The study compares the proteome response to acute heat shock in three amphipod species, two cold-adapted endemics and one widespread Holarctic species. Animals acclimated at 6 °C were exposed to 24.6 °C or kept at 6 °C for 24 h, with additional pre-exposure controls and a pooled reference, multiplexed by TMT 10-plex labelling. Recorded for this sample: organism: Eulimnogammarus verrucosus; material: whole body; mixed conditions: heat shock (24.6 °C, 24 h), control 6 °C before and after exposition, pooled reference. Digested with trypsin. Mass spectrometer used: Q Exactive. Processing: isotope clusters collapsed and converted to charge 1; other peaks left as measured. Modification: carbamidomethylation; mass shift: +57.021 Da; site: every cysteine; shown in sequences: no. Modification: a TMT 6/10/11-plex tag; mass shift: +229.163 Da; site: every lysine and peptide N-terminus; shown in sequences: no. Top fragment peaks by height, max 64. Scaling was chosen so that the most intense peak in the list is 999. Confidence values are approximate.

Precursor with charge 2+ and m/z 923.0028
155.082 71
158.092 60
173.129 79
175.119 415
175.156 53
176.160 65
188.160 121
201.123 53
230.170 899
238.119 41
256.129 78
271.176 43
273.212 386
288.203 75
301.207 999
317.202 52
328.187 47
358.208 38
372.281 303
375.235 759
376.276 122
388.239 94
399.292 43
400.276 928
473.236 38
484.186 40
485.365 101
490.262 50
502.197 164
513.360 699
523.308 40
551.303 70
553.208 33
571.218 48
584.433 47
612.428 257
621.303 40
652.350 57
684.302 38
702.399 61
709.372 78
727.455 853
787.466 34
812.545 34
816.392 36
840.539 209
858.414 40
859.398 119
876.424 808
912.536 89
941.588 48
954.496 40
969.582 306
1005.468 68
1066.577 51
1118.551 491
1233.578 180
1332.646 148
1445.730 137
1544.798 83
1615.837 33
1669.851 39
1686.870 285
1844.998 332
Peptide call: AVLVDLEPGTMDSIR
How sure: confident
Monoisotopic mass: 1843.9916 Da
Mass error: -0.3 ppm
Share of listed intensity explained: 87%
Bond coverage: 12 of 14
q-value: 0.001
Fragment matches: 301.207 [b1], 400.276 [b2], 230.170 [intact tag], 727.455 [b5], 876.424 [y8], 375.235 [y3], 513.360 [b3], 1118.551 [y10], 175.119 [y1], 273.212 [a1], 1844.998 [precursor], 969.582 [b7], 372.281 [a2], 612.428 [b4], 840.539 [b6], 1233.578 [y11], 502.197 [PGTMD internal], 1332.646 [y12], 1445.730 [y13], 859.398 [y8-NH3], 485.365 [a3], 1544.798 [y14], 173.129 [SI-CO internal], 256.129 [PGT internal], 288.203 [y2], 155.082 [PG internal], 1005.468 [y9], 158.092 [y1-NH3], 201.123 [SI internal], 490.262 [y4], 941.588 [a7], 584.433 [a4], 328.187 [LVD internal], 271.176 [y2-NH3], 238.119 [PGT-H2O internal], 621.303 [y5], 858.414 [y8-H2O], 473.236 [y4-NH3], 358.208 [y3-NH3], 812.545 [a6]